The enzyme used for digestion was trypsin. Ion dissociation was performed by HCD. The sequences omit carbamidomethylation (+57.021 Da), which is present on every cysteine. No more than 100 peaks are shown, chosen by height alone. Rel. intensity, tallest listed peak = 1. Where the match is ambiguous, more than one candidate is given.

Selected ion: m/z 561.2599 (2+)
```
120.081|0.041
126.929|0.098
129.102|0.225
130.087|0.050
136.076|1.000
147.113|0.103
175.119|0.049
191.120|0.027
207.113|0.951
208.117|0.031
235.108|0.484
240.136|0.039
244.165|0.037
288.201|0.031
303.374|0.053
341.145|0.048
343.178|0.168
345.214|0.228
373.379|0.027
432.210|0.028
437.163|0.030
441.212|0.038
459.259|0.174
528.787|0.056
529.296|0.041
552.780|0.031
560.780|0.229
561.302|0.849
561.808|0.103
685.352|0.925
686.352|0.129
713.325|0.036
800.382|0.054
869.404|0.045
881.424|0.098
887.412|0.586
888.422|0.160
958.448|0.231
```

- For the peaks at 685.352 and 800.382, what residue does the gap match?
  A gap of 115.030 fits aspartate (D), residue mass 115.027.

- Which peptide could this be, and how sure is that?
  YASDPENPTK
Assignment confidence: 0.99

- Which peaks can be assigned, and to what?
  147.113: y1, 345.214: y3, 459.259: y4, 685.352: y6, 343.178: y6^2+, 800.382: y7, 887.412: y8, 958.448: y9, 235.108: b2, 437.163: b4, 129.102: y1-18, 130.087: y1-17, 869.404: y8-18, 207.113: a2, 341.145: internal PEN, 136.076: Y immonium, 208.117: a2 iso1, 686.352: y6 iso1, 888.422: y8 iso1

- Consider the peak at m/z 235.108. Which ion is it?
  The peak at m/z 235.108 is b2: the first 2 residues (YA), charge 1+.

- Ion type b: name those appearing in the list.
  b2 and b4.

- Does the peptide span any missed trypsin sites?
  There are none.